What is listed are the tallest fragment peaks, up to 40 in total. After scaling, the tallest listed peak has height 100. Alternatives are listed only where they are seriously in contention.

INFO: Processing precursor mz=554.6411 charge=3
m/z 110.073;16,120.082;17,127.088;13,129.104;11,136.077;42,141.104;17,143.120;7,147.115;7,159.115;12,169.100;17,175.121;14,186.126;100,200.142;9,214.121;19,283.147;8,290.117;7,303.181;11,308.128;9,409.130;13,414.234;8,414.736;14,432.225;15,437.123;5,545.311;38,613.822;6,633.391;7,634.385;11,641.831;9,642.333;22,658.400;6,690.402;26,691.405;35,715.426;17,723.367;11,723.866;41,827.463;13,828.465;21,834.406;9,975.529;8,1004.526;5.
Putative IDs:
1) NIKEFSDLGIIEQR [highly likely, 90%]
Calculated monoisotopic mass: 1660.8784 Da
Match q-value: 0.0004
Measured neutral mass: 1660.901 Da
Stretches of unproven order: N1-D7, L8-G9
Annotated peaks: 545.31 -> y4, 120.08 -> imm F, 432.23 -> y3, 175.12 -> y1, 303.18 -> y2, 834.41 -> b7, 200.14 -> a2, 658.40 -> y5, 1004.53 -> b9

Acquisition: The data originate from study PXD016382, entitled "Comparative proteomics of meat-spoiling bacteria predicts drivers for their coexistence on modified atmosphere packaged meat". The sample was digested using trypsin. These are HCD spectra acquired on Q Exactive HF-X.